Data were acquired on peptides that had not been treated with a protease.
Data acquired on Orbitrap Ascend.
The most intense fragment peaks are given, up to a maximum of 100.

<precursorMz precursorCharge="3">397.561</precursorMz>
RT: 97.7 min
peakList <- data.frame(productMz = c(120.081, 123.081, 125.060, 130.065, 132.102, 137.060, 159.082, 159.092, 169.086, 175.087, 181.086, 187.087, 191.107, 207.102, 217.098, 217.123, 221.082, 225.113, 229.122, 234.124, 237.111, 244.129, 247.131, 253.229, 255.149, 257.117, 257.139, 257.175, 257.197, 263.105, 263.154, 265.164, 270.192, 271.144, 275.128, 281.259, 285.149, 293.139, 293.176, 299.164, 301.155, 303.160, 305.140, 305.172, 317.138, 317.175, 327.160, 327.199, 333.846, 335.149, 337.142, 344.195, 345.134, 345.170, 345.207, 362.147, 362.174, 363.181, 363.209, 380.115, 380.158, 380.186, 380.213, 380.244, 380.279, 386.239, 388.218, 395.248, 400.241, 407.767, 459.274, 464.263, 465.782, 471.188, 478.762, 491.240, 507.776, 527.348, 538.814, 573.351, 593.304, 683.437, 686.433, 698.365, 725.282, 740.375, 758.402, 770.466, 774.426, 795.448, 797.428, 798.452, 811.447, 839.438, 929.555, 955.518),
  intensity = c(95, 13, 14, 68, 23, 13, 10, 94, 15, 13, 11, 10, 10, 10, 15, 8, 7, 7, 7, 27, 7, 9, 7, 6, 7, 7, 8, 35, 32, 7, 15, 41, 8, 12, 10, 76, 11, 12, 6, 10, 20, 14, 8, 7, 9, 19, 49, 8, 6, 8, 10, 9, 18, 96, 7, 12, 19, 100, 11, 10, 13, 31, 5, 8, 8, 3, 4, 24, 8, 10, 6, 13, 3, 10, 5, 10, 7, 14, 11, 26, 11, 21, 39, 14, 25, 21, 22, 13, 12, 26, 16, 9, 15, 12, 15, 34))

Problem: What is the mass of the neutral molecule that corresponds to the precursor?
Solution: It comes to 1189.661 Da, via (m/z − 1.00728) × 3.

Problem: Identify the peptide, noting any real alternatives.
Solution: NFDKIRVWL (prob. 0.99)

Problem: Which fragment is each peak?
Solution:
| m/z | ion |
|---|---|
| 120.081 | Imm-F |
| 132.102 | y1 |
| 159.092 | Imm-W |
| 234.124 | a2 |
| 301.155 | b5-NH3^2+ |
| 407.767 | y6^2+ |
| 538.814 | y8^2+ |
| 573.351 | y4 |
| 686.433 | y5 |
| 774.426 | b6 |
| 929.555 | y7 |

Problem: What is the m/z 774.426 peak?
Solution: Peak at m/z 774.426, assigned b6: the first 6 residues (NFDKIR), charge 1+.

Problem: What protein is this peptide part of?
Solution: Endoplasmic reticulum aminopeptidase 1 (ERAP1, Q9NZ08), residues 925 to 933.

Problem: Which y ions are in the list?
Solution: y1, y4, y5, y6, y7 and y8.